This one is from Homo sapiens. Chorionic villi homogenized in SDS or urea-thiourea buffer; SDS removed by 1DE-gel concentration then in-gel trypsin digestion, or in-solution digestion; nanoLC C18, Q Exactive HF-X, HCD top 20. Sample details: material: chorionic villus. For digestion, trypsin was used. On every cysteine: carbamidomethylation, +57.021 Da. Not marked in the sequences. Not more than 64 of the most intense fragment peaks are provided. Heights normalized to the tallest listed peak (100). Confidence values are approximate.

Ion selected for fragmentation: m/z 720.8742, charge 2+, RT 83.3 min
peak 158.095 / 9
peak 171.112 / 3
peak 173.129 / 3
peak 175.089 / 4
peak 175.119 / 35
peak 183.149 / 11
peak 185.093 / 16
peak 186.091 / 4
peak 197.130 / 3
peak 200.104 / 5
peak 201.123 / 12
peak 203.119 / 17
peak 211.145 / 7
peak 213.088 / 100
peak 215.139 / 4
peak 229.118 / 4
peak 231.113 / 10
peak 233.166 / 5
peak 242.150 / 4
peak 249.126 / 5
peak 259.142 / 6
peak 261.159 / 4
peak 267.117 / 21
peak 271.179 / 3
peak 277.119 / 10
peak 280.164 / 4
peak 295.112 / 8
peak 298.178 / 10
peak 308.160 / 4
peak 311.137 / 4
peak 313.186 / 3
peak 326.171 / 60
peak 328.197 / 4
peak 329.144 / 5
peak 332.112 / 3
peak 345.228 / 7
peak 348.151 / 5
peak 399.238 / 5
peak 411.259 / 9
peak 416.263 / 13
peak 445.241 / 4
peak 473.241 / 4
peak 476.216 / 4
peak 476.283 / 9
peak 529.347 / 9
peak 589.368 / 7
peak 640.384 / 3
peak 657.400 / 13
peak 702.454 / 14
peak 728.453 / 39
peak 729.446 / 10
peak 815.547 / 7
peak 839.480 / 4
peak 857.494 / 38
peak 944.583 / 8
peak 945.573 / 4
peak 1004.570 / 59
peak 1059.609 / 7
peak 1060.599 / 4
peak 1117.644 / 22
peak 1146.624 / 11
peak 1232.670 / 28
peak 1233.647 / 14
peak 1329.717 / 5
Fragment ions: 175.119 = y1, 476.283 = y4, 589.368 = y5, 702.454 = y6, 815.547 = y7, 944.583 = y8, 1059.609 = y9, 1146.624 = y10, 295.112 = b2, 158.095 = y1-17, 259.142 = y2-17, 231.113 = b2-64, 267.117 = a2
Plausible peptides:
1) M[Oxidation]FSDEILLSLTR, probability 99%
PTMs: oxidation on M1 | Calculated mass: 1439.7330 Da | Mass error: +0.6 ppm | Intensity explained: 20% | Bonds covered: 8 of 11 | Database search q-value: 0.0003